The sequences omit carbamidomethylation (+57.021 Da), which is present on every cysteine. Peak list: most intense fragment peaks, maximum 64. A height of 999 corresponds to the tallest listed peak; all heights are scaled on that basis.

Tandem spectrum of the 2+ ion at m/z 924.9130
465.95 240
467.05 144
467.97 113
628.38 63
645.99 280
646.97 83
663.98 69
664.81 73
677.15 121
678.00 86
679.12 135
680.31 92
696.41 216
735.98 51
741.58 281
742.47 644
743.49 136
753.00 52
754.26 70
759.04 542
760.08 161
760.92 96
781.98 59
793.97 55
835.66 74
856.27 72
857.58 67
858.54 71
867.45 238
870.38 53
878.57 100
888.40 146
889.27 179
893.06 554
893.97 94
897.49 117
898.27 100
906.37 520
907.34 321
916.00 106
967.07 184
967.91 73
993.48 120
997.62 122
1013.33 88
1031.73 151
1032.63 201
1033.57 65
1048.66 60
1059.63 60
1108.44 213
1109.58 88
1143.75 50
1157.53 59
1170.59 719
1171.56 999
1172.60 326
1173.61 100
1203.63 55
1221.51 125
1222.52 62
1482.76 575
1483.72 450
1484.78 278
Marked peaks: 1221.51 y_11, 696.41 y_13++ +AV, 754.26 y_14++ +D, 867.45 y_17++ +GGI, 628.38 b_7, 759.04 b_15++, 1203.63 y_11-H2O, 858.54 y_17-H2O++, 741.58 b_8 or y_7, 993.48 y_9 or b_10, 1108.44 y_10 or b_11, 916.00 p-H2O++
Proposed sequence: DGGIDAVIDHDGGFM[Oxidation]ASR
Estimated confidence: good
Modifications: oxidation on M15; Formula: C76H117N23O29S; Monoisotopic mass: 1847.8108 Da; Bond coverage: 5 of 17; Protein: Uncharacterized protein (CHLRE_06g275650v5, A8HVA6); Location: 400-417; Taxon: Chlamydomonas reinhardtii

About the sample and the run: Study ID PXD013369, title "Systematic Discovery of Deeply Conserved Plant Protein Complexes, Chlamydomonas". Derived from Chlamydomonas reinhardtii. Conditions of this sample: run type: fraction series; strain: UTEX 2337 (cell wall-less); material: whole cells; extract: nuclear extract (CelLytic PN kit); method: size exclusion fractionation (BioSep-SEC-s4000), Orbitrap Fusion; fraction: 14. Cleaved with trypsin. Fragment tolerance: 0.5 m/z.